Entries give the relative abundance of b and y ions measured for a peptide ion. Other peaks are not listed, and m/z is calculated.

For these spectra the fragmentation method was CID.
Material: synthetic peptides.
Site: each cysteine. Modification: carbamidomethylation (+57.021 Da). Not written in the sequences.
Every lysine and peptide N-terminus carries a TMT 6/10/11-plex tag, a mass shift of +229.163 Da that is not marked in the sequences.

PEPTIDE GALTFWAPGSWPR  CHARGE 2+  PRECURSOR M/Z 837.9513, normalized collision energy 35
272.172 50 "y2"
287.192 110 "b1"
358.229 300 "b2"
458.251 50 "y3"
471.313 350 "b3"
545.283 40 "y4"
572.361 380 "b4"
602.305 50 "y5"
694.859 10 "y12²⁺"
699.357 780 "y6"
719.429 520 "b5"
770.394 500 "y7"
905.508 570 "b6"
956.474 600 "y8"
976.545 1000 "b7"
1073.598 20 "b8"
1103.542 470 "y9"
1130.620 50 "b9"
1204.590 550 "y10"
1217.652 110 "b10"
1317.674 250 "y11"
1388.711 90 "y12"
1403.731 70 "b11"
1500.784 30 "b12"

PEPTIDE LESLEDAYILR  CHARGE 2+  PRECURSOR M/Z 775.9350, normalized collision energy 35
288.203 10 "y2"
343.254 110 "b1"
401.287 20 "y3"
472.297 190 "b2"
559.329 110 "b3"
564.350 30 "y4"
635.388 1000 "y5"
672.413 120 "b4"
750.414 130 "y6"
801.456 140 "b5"
879.457 70 "y7"
916.482 880 "b6"
987.520 220 "b7"
992.541 70 "y8"
1079.573 240 "y9"
1150.583 210 "b8"
1208.616 180 "y10"
1263.667 110 "b9"
1376.751 80 "b10"

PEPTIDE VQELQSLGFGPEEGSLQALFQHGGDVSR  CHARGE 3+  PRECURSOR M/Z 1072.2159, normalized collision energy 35
329.239 50 "b1"
361.219 270 "y3"
364.178 20 "y7²⁺"
457.297 110 "b2"
476.246 40 "y4"
501.741 60 "y9²⁺"
533.268 90 "y5"
558.283 110 "y10²⁺"
586.340 240 "b3"
590.289 630 "y6"
593.802 100 "y11²⁺"
657.831 50 "y12²⁺"
699.424 280 "b4"
714.373 100 "y13²⁺"
727.348 870 "y7"
757.889 40 "y14²⁺"
786.400 310 "y15²⁺"
827.482 570 "b5"
850.921 120 "y16²⁺"
855.407 490 "y8"
914.514 410 "b6"
915.442 180 "y17²⁺"
963.969 360 "y18²⁺"
992.480 520 "y19²⁺"
1002.475 1000 "y9"
1027.599 820 "b7"
1084.620 490 "b8"
1094.525 290 "y21²⁺"
1115.559 490 "y10"
1151.067 130 "y22²⁺"
1186.596 600 "y11"
1194.583 120 "y23²⁺"
1231.688 960 "b9"
1258.612 50 "y24²⁺"
1288.710 510 "b10"
1313.179 360 "b22²⁺"
1314.655 530 "y12"
1315.154 330 "y25²⁺"
1341.690 150 "b23²⁺"
1370.201 60 "b24²⁺"
1379.675 90 "y26²⁺"
1385.763 10 "b11"
1427.739 860 "y13"
1443.704 80 "y27²⁺"
1477.248 190 "b26²⁺"
1514.771 230 "y14"
1520.764 110 "b27²⁺"
1571.792 240 "y15"
1643.848 180 "b13"
1700.835 130 "y16"
1787.901 60 "b15"
1829.878 30 "y17"
1900.985 80 "b16"
1926.930 80 "y18"
1983.952 50 "y19"

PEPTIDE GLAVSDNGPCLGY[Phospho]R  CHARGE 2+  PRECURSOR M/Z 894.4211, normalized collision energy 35
287.192 30 "b1"
400.276 60 "b2"
471.313 390 "b3"
475.170 30 "y3"
566.218 10 "y9²⁺"
570.381 110 "b4"
588.254 30 "y4"
657.413 50 "b5"
659.268 10 "y11²⁺"
748.285 150 "y5"
772.440 410 "b6"
845.338 1000 "y6"
886.483 220 "b7"
902.359 30 "y7"
943.505 50 "b8"
1016.402 260 "y8"
1131.429 30 "y9"
1200.588 30 "b10"
1218.461 90 "y10"
1313.672 40 "b11"
1317.529 40 "y11"
1370.694 10 "b12"
1388.566 40 "y12"
1613.723 10 "b13"

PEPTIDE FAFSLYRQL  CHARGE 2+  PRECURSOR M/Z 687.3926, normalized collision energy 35
260.160 20 "y2"
377.239 220 "b1"
416.262 50 "y3"
448.276 170 "b2"
463.758 10 "y7²⁺"
557.816 1000 "b7²⁺"
579.325 100 "y4"
595.344 230 "b3"
621.845 350 "b8²⁺"
692.409 20 "y5"
779.441 200 "y6"
795.460 400 "b5"
926.509 260 "y7"
958.524 300 "b6"
997.547 420 "y8"
1114.625 30 "b7"

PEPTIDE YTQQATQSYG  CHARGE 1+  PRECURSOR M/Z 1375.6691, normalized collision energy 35
393.234 40 "b1"
494.281 80 "b2"
622.340 200 "b3"
750.398 540 "b4"
821.435 620 "b5"
922.483 480 "b6"
983.443 20 "y9"
1050.542 1000 "b7"
1137.574 840 "b8"
1300.637 530 "b9"

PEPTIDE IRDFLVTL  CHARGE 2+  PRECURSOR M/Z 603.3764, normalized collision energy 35
233.150 200 "y2"
332.218 20 "y3"
343.254 20 "b1"
381.229 90 "b4²⁺"
437.771 330 "b5²⁺"
487.305 960 "b6²⁺"
499.355 30 "b2"
537.829 1000 "b7²⁺"
592.370 70 "y5"
614.382 320 "b3"
761.451 30 "b4"
863.499 30 "y7"
874.535 210 "b5"
973.603 510 "b6"
1074.651 40 "b7"

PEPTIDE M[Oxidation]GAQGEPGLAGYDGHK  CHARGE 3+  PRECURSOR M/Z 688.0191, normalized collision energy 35
257.171 48 "y2²⁺"
285.682 167 "y3²⁺"
343.195 214 "y4²⁺"
376.276 357 "y1"
377.206 95 "b1"
424.727 119 "y5²⁺"
434.227 24 "b2"
453.238 190 "y6²⁺"
488.756 190 "y7²⁺"
505.264 95 "b3"
513.335 238 "y2"
545.298 190 "y8²⁺"
570.356 381 "y3"
573.809 95 "y9²⁺"
622.335 1000 "y10²⁺"
633.323 286 "b4"
715.367 143 "y12²⁺"
779.397 48 "y13²⁺"
814.915 48 "y14²⁺"
819.387 810 "b6"
843.426 119 "y15²⁺"
843.891 214 "b15²⁺"
848.446 119 "y5"
905.468 333 "y6"
916.440 95 "b7"
973.461 143 "b8"
976.505 262 "y7"
1086.545 95 "b9"
1089.589 48 "y8"
1146.610 48 "y9"
1157.582 95 "b10"
1214.604 71 "b11"
1243.663 48 "y10"
1377.667 24 "b12"
1492.694 48 "b13"

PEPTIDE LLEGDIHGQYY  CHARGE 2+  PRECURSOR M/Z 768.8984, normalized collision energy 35
343.254 30 "b1"
345.145 70 "y2"
456.338 30 "b2"
473.203 10 "y3"
504.290 190 "b7²⁺"
530.225 20 "y4"
532.801 170 "b8²⁺"
541.233 220 "y9²⁺"
585.381 70 "b3"
596.830 1000 "b9²⁺"
642.402 10 "b4"
667.283 120 "y5"
678.361 590 "b10²⁺"
757.429 450 "b5"
780.367 180 "y6"
870.513 360 "b6"
952.416 30 "y8"
1007.572 290 "b7"
1064.594 90 "b8"
1081.458 20 "y9"
1192.652 10 "b9"
1194.543 20 "y10"

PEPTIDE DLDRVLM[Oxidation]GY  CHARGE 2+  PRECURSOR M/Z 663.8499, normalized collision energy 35
239.103 40 "y2"
345.197 280 "b1"
365.208 130 "b4²⁺"
386.138 80 "y3"
414.742 60 "b5²⁺"
435.213 20 "y7²⁺"
458.281 60 "b2"
471.285 170 "b6²⁺"
499.222 50 "y4"
544.802 220 "b7²⁺"
573.308 1000 "b3"
598.291 50 "y5"
729.409 50 "b4"
754.392 460 "y6"
828.478 30 "b5"
869.419 30 "y7"
941.562 50 "b6"
982.503 190 "y8"

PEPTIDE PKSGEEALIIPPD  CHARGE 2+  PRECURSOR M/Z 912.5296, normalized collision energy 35
328.150 160 "y3"
441.234 10 "y4"
579.332 30 "b7²⁺"
635.874 180 "b8²⁺"
667.403 10 "y6"
684.481 10 "b2"
692.416 630 "b9²⁺"
738.440 10 "y7"
748.958 1000 "b10²⁺"
797.484 100 "b11²⁺"
828.534 20 "b4"
846.011 200 "b12²⁺"
867.482 20 "y8"
1270.741 10 "b8"
1383.825 40 "b9"
1496.909 290 "b10"
1497.836 320 "y12"

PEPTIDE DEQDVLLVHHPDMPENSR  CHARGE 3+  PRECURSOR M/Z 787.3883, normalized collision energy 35
345.197 40 "b1"
376.194 30 "y3"
473.208 20 "y8²⁺"
541.738 140 "y9²⁺"
602.298 80 "b3"
610.267 50 "y10²⁺"
639.848 450 "b9²⁺"
708.378 580 "b10²⁺"
716.344 40 "y12²⁺"
717.325 210 "b4"
733.330 450 "y6"
756.904 30 "b11²⁺"
772.886 30 "y13²⁺"
814.418 230 "b12²⁺"
816.394 140 "b5"
822.420 90 "y14²⁺"
848.357 50 "y7"
879.938 60 "b13²⁺"
928.464 30 "b14²⁺"
929.478 160 "b6"
943.963 20 "y16²⁺"
945.409 1000 "y8"
992.985 70 "b15²⁺"
1042.562 210 "b7"
1050.007 30 "b16²⁺"
1082.468 200 "y9"
1093.523 20 "b17²⁺"
1141.630 400 "b8"
1219.527 70 "y10"
1278.689 110 "b9"
1318.596 20 "y11"

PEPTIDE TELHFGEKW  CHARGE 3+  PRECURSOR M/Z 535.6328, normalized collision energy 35
205.097 78 "y1"
331.218 16 "b1"
346.202 94 "y3²⁺"
355.705 672 "b4²⁺"
429.240 297 "b5²⁺"
448.247 266 "y5²⁺"
457.750 187 "b6²⁺"
460.260 437 "b2"
516.777 187 "y6²⁺"
522.272 297 "b7²⁺"
562.355 297 "y2"
573.345 1000 "b3"
691.398 281 "y3"
700.901 62 "b8²⁺"
710.403 422 "b4"
748.419 609 "y4"
895.488 375 "y5"
914.493 16 "b6"